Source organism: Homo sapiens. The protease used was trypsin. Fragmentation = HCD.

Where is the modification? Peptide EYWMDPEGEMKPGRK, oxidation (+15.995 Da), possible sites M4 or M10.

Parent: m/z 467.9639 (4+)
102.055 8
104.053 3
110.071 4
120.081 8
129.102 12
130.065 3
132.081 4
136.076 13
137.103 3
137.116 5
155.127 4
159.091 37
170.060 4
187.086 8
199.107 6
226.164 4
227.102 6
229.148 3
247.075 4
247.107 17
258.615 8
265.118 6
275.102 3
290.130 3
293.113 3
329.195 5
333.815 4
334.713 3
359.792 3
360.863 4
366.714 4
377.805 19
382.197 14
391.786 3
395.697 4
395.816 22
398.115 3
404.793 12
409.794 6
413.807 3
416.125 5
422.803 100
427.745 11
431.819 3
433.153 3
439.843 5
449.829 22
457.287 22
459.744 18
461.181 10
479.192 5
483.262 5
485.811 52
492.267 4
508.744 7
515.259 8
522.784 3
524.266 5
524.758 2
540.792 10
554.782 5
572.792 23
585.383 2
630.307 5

On the basis of y10³⁺ at 382.197, y8²⁺ at 459.744 and y10²⁺ at 572.792, the site that fits is M10, not M4. The site is M10: EYWMDPEGEM[+15.9949]KPGRK.

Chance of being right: 99%
Ion assignments: 457.287 y4, 229.148 y4²⁺, 585.383 y5, 366.714 y6²⁺, 459.744 y8²⁺, 524.266 y9²⁺, 572.792 y10²⁺, 382.197 y10³⁺, 630.307 y11²⁺, 293.113 b2, 479.192 b3, 129.102 y1-H2O, 334.713 y6-CH4SO²⁺, 427.745 y8-CH4SO²⁺, 492.267 y9-CH4SO²⁺, 515.259 y9-H2O²⁺, 540.792 y10-CH4SO²⁺, 275.102 b2-H2O, 461.181 b3-H2O, 102.055 a1, 265.118 a2, 433.153 internal WMD, 104.053 M immonium, 136.076 Y immonium, 159.091 W immonium